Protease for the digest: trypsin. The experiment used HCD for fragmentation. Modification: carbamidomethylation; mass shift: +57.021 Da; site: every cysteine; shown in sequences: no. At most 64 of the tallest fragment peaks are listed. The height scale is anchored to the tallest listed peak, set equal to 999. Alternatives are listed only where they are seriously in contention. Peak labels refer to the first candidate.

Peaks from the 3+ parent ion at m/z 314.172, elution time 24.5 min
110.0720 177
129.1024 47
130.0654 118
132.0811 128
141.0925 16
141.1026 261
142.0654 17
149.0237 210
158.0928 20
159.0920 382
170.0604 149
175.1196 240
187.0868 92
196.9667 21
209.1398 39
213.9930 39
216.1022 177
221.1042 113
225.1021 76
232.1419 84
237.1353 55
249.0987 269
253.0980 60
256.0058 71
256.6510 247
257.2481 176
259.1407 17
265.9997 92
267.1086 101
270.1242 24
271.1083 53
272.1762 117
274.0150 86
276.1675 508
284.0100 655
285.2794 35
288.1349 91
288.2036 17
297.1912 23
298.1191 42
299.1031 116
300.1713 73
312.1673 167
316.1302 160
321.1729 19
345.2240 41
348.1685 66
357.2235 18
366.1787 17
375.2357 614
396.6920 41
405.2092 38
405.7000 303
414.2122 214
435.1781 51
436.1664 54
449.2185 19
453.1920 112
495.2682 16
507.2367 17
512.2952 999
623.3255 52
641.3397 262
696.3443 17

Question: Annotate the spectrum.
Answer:
ion	m/z
y1	175.1196
y2	276.1675
y3	375.2357
y4	512.2952
y4++	256.6510
y5	641.3397
y5++	321.1729
y6++	414.2122
b2	300.1713
y1-NH3	158.0928
y2-NH3	259.1407
y3-H2O	357.2235
y4-NH3	495.2682
y5-H2O	623.3255
y5-H2O++	312.1673
y6-H2O++	405.2092
y6-NH3++	405.7000
a2	272.1762
internal HV-CO	209.1398
internal HV	237.1353
internal Q(+0.98)H	267.1086
internal WQ(+0.98)-CO	288.1349
internal WQ(+0.98)	316.1302
internal Q(+0.98)HV	366.1787
internal WQ(+0.98)H	453.1920
immonium H	110.0720
immonium W	159.0920

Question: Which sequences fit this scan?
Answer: LWQ(+0.98)HVTR (near certain)

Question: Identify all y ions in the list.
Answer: y1, y2, y3, y4, y5 and y6.

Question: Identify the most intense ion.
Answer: The signal at m/z 512.2952 corresponds to y4, namely the last 4 residues (HVTR), charge 1+.

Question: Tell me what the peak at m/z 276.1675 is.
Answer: The peak at m/z 276.1675 is the ion y2, which here means the last 2 residues (TR), charge 1+.